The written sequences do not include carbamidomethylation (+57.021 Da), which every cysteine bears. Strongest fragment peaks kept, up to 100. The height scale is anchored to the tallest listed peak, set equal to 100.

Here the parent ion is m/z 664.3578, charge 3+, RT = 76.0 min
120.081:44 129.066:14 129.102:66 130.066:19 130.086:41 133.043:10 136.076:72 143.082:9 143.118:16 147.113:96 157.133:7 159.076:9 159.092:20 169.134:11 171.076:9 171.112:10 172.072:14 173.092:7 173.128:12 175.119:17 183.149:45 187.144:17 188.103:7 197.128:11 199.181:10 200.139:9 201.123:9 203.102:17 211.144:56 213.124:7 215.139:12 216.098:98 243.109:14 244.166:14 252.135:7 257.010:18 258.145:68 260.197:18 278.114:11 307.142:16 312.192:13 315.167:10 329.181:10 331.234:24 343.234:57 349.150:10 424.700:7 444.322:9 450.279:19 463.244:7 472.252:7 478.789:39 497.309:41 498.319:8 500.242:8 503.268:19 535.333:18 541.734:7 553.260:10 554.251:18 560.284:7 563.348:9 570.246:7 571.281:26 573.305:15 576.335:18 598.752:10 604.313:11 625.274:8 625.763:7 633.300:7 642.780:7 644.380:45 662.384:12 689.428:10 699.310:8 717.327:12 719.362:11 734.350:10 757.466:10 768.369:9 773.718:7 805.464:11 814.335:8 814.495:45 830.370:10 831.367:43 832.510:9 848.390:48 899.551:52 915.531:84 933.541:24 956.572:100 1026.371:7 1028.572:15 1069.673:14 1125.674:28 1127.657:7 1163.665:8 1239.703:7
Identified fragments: 147.113 -> y(1), 343.234 -> y(3), 662.384 -> y(6), 933.541 -> y(9), 216.098 -> b(2), 329.181 -> b(3), 500.242 -> b(5), 571.281 -> b(6), 734.350 -> b(7), 848.390 -> b(8), 129.102 -> y(1)-H2O, 130.086 -> y(1)-NH3, 497.309 -> y(5)-H2O, 644.380 -> y(6)-H2O, 757.466 -> y(7)-H2O, 915.531 -> y(9)-H2O, 1125.674 -> y(11)-H2O, 1239.703 -> y(12)-H2O, 554.251 -> b(6)-NH3, 717.327 -> b(7)-NH3, 831.367 -> b(8)-NH3, 188.103 -> a(2), 472.252 -> a(5), 143.118 -> IG-CO internal, 159.076 -> TG internal, 169.134 -> PV-CO internal, 171.112 -> IG internal, 172.072 -> GN internal, 173.092 -> TA internal, 183.149 -> PL-CO internal, 187.144 -> LT-CO internal, 197.128 -> PV internal, 211.144 -> PL internal, 215.139 -> LT internal, 243.109 -> GNA internal, 278.114 -> YN internal, 312.192 -> PLT internal, 349.150 -> NAY internal, 120.081 -> Imm-F, 136.076 -> Imm-Y
Ranked matches:
- TNIGNAYNPLTGIFTAPVK, firm, 99%
Mods: none
Chemical formula: C91H143N23O27
Calculated mass: 1990.0524 Da
Error: -0.4 ppm
Protein match: C1q domain-containing protein (LOC127368403, A0A8C4E9R9)
Protein positions: 83-101
Protein's organism: Dicentrarchus labrax

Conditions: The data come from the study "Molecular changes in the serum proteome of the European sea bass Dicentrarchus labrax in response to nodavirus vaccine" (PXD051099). Taxon: Dicentrarchus labrax. Conditions of this sample: material: blood serum. The peptides come from proteins digested with trypsin. Data acquired on Orbitrap Exploris 480.